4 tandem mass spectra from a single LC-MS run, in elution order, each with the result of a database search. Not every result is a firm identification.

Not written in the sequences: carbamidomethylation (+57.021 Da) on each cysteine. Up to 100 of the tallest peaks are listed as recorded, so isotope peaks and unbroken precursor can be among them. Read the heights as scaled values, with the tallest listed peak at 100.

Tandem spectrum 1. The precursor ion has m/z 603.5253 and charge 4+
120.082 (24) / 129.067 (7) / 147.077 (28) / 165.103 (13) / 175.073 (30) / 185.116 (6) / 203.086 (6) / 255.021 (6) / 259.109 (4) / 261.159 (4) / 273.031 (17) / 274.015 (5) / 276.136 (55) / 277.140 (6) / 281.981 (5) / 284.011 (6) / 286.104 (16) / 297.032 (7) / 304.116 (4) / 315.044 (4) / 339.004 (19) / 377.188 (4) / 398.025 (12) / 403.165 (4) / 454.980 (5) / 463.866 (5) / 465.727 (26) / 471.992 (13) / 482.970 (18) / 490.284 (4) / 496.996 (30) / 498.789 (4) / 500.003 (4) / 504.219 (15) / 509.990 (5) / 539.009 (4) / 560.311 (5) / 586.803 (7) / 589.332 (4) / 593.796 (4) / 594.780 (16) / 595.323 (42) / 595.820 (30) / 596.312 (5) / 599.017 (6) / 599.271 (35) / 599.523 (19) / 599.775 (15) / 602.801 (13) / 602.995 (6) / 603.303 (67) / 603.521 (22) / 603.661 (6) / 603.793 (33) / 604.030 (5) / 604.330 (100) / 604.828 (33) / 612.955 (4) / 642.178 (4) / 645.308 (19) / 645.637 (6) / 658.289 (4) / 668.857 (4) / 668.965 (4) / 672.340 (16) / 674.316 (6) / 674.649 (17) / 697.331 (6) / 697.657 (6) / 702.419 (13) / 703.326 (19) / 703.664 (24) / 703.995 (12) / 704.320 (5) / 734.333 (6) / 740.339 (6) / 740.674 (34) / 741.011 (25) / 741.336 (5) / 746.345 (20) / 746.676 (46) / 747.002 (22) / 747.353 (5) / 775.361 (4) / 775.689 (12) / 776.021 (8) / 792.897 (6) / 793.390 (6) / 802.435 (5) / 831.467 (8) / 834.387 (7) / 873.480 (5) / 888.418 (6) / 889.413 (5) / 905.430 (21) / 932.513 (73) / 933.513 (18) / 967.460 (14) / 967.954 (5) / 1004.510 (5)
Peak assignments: [(147.077, "a2"), (175.073, "b2"), (286.104, "b3-H2O"), (304.116, "b3"), (599.017, "p-H2O^4+"), (599.271, "p-NH3^4+"), (599.523, "p-NH3^4+ iso1"), (599.775, "p-NH3^4+ iso2"), (603.521, "p^4+"), (612.955, "y16^3+"), (645.308, "y17^3+"), (645.637, "y17^3+ iso1"), (674.316, "y18^3+"), (703.326, "y19^3+"), (703.664, "y19^3+ iso1"), (703.995, "y19^3+ iso2"), (746.345, "y20^3+"), (746.676, "y20^3+ iso1"), (775.361, "y21^3+"), (792.897, "y14^2+"), (834.387, "y7"), (905.430, "y8"), (967.460, "y17^2+"), (967.954, "y17^2+ iso1"), (1004.510, "y9")]
Proposed peptide: SSESSPN[+0.9840]HSLHNEVADDSQLEK, probability 65%; else SSESSPNHSLHN[+0.9840]EVADDSQLEK, probability 25%
The peaks do not settle the modification site.

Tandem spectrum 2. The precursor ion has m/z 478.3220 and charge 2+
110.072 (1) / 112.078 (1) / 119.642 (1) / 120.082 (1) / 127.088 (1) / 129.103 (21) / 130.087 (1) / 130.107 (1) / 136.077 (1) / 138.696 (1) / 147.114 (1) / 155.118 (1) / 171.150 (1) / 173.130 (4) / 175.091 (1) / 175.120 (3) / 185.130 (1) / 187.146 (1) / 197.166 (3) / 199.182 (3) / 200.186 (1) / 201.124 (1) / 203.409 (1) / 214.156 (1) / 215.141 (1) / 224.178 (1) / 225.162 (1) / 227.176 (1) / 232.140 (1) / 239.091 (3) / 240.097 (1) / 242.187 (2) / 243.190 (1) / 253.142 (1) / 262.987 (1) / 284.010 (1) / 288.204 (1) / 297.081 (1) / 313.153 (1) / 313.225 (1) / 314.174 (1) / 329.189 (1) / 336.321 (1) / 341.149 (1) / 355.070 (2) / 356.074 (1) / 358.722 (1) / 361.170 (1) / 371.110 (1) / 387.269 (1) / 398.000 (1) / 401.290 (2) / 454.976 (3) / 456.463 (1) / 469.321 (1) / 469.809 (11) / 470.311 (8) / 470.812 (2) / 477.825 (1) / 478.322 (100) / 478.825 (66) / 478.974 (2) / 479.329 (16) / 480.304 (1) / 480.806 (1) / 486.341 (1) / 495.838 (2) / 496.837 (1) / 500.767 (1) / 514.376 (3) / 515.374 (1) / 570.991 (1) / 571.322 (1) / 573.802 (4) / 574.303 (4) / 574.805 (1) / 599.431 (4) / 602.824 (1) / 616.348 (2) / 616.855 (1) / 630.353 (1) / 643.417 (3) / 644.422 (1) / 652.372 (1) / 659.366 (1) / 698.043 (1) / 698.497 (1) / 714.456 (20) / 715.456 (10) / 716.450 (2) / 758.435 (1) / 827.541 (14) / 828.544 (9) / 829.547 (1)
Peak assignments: [(175.120, "y1"), (185.130, "internal LA"), (199.182, "internal LL-CO"), (200.186, "internal LL-CO iso1"), (224.178, "b2-H2O"), (225.162, "b2-NH3"), (227.176, "internal LL"), (242.187, "b2"), (243.190, "b2 iso1"), (288.204, "y2"), (313.225, "b3"), (314.174, "internal LAE"), (401.290, "y3"), (469.321, "p-H2O^2+"), (469.809, "p-NH3^2+"), (470.311, "p-NH3^2+ iso1"), (470.812, "p-NH3^2+ iso2"), (478.322, "p^2+"), (478.825, "p^2+ iso1"), (479.329, "p^2+ iso2"), (514.376, "y4"), (515.374, "y4 iso1"), (643.417, "y5"), (644.422, "y5 iso1"), (714.456, "y6"), (715.456, "y6 iso1"), (827.541, "y7"), (828.544, "y7 iso1"), (829.547, "y7 iso2")]
Proposed peptide: KLAELLLR, probability 99%
Theoretical neutral mass: 954.6226 Da | Matched intensity: 77% | Stretches of unproven order: none

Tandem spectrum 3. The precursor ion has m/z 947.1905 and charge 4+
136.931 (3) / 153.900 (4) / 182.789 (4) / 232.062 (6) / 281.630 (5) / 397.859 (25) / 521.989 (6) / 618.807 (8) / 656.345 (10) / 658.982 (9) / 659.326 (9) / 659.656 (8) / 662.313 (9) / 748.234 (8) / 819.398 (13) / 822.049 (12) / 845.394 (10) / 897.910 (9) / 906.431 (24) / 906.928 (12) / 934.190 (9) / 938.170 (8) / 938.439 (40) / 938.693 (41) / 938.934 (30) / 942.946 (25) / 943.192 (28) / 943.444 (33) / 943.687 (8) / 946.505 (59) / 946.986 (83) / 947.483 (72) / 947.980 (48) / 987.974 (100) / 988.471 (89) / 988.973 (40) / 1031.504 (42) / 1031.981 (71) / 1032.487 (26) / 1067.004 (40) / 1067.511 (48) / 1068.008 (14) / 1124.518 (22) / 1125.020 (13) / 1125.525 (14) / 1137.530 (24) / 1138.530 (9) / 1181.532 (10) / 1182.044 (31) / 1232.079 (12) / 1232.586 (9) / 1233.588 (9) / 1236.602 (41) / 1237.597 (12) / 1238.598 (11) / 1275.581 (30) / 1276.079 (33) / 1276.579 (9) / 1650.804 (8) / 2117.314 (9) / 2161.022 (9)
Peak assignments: [(618.807, "b12^2+"), (656.345, "b6"), (658.982, "y18^3+"), (662.313, "b13^2+"), (819.398, "b7"), (897.910, "b18-NH3^2+"), (906.431, "b8"), (942.946, "p-NH3^4+"), (943.192, "p-NH3^4+ iso1"), (943.444, "p-NH3^4+ iso2"), (943.687, "p-NH3^4+ iso3"), (987.974, "y18^2+"), (988.471, "y18^2+ iso1"), (988.973, "y18^2+ iso2"), (1031.504, "y19^2+"), (1067.004, "y20^2+"), (1067.511, "y20^2+ iso1"), (1068.008, "y20^2+ iso2"), (1124.518, "y21^2+"), (1125.020, "y21^2+ iso1"), (1125.525, "y21^2+ iso2"), (1137.530, "b11"), (1138.530, "b11 iso1"), (1181.532, "y22^2+"), (1232.079, "y23^2+"), (1232.586, "y23^2+ iso1"), (1236.602, "b12"), (1237.597, "b12 iso1"), (1238.598, "b12 iso2"), (1275.581, "y24^2+"), (1276.079, "y24^2+ iso1"), (1276.579, "y24^2+ iso2")]
Proposed peptide: RGDVIDYSSSGVSTNDASPLDPITEEDEKSDQSGSK, probability 90%
Theoretical neutral mass: 3784.7035 Da | Matched intensity: 55% | Stretches of unproven order: R1-D6, S9-G11, P19-K36

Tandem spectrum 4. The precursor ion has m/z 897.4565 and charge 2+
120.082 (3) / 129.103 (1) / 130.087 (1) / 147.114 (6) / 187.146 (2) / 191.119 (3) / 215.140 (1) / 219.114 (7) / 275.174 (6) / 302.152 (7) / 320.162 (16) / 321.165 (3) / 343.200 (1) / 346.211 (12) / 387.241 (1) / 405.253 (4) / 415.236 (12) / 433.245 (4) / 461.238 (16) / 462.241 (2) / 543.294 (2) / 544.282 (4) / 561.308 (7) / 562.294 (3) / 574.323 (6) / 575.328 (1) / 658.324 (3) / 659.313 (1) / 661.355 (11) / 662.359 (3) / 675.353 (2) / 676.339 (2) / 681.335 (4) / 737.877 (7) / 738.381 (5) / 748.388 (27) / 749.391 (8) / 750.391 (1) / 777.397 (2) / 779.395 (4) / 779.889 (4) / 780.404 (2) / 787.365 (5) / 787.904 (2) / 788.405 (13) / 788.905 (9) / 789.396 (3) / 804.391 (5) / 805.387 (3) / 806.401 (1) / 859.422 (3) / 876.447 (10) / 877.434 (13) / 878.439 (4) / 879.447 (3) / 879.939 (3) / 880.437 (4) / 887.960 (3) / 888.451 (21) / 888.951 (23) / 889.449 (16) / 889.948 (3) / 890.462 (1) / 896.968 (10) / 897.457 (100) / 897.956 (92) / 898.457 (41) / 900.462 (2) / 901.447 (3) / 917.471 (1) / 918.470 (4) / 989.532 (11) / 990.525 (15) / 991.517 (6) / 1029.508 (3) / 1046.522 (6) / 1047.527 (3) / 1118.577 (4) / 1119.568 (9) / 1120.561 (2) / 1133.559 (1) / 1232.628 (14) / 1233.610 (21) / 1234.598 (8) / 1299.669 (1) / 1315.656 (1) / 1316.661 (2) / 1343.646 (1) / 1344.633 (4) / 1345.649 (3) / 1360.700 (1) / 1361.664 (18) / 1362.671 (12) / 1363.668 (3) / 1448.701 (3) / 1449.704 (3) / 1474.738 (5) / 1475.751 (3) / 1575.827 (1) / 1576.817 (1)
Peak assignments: [(120.082, "F immonium"), (129.103, "y1-H2O"), (130.087, "y1-NH3"), (147.114, "y1"), (187.146, "internal TL-CO"), (191.119, "a2"), (215.140, "internal TL"), (219.114, "b2"), (275.174, "y2"), (302.152, "b3-H2O"), (320.162, "b3"), (321.165, "b3 iso1"), (343.200, "internal TLQ"), (346.211, "y3"), (405.253, "a4"), (415.236, "b4-H2O"), (433.245, "b4"), (461.238, "y4"), (462.241, "y4 iso1"), (543.294, "b5-H2O"), (544.282, "b5-NH3"), (561.308, "b5"), (574.323, "y5"), (575.328, "y5 iso1"), (658.324, "b6-NH3"), (661.355, "y6"), (662.359, "y6 iso1"), (675.353, "b6"), (681.335, "y12^2+"), (737.877, "y13^2+"), (738.381, "y13^2+ iso1"), (748.388, "y7"), (749.391, "y7 iso1"), (750.391, "y7 iso2"), (779.395, "y14-H2O^2+"), (779.889, "y14-H2O^2+ iso1"), (787.365, "b7-NH3"), (788.405, "y14^2+"), (788.905, "y14^2+ iso1"), (804.391, "b7"), (805.387, "b7 iso1"), (859.422, "y8-H2O"), (877.434, "y8"), (878.439, "y8 iso1"), (879.447, "y8 iso2"), (888.451, "p-H2O^2+"), (888.951, "p-H2O^2+ iso1"), (889.449, "p-H2O^2+ iso2"), (889.948, "p-H2O^2+ iso3"), (897.457, "p^2+"), (897.956, "p^2+ iso1"), (898.457, "p^2+ iso2"), (900.462, "b8-NH3"), (917.471, "b8"), (990.525, "y9"), (1029.508, "b9-NH3"), (1046.522, "b9"), (1047.527, "b9 iso1"), (1119.568, "y10"), (1133.559, "b10"), (1233.610, "y11"), (1315.656, "b12-H2O"), (1316.661, "b12-NH3"), (1343.646, "y12-H2O"), (1344.633, "y12-NH3"), (1361.664, "y12"), (1362.671, "y12 iso1"), (1363.668, "y12 iso2"), (1448.701, "b13"), (1449.704, "b13 iso1"), (1474.738, "y13"), (1475.751, "y13 iso1")]
Proposed peptide: FATLQNELQ[+0.9840]SSLDAQK, probability 60%; else FATLQN[+0.9840]ELQSSLDAQK, probability 40%
The peaks do not settle the modification site.

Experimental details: Sampled organism(s): Homo sapiens. Enzyme used for proteolysis: trypsin. Tandem mass spectra were obtained by HCD.